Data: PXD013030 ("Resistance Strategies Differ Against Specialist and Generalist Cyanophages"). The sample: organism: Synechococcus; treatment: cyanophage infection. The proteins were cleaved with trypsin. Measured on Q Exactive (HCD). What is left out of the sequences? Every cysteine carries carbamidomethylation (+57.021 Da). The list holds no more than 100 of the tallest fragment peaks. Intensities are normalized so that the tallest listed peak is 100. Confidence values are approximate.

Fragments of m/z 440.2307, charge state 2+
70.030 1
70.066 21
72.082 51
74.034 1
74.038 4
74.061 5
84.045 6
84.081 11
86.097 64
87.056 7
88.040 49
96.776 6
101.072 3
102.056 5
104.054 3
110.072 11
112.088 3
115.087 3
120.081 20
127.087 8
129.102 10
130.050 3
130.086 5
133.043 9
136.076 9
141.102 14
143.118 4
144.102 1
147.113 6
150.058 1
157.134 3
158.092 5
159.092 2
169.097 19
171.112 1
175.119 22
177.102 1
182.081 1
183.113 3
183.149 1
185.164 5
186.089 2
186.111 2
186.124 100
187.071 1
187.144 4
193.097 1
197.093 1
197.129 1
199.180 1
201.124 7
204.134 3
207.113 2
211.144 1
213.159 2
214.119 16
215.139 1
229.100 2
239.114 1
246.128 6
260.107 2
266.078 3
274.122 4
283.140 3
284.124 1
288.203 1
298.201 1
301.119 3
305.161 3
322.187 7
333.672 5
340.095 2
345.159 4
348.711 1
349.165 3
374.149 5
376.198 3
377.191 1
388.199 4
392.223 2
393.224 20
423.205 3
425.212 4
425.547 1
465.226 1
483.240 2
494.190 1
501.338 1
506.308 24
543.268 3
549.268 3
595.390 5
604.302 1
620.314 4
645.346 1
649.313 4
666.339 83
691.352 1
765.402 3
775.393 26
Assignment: NVCLAFR
Estimated confidence: high, 99%
Alternative assignments: n/a
Modifications: only the fixed ones | Chemical formula: C38H62N12O10S | Theoretical neutral mass: 878.4433 Da | Error: +4.1 ppm | Backbone bonds with an ion: 6 of 6 | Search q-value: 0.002 | Termini: one end was not made by the enzyme
Peak annotations: 175.119 -> y1 | 322.187 -> y2 | 393.224 -> y3 | 506.308 -> y4 | 666.339 -> y5 | 333.672 -> y5²⁺ | 765.402 -> y6 | 214.119 -> b2 | 374.149 -> b3 | 158.092 -> y1-NH3 | 305.161 -> y2-NH3 | 376.198 -> y3-NH3 | 649.313 -> y5-NH3 | 197.093 -> b2-NH3 | 87.056 -> a1 | 186.124 -> a2 | 246.128 -> internal CL-CO | 260.107 -> internal VC | 274.122 -> internal CL | 345.159 -> internal CLA | 72.082 -> imm(V) | 86.097 -> imm(L/I) | 112.088 -> imm(R-NH3) | 120.081 -> imm(F) | 133.043 -> imm(C(cam))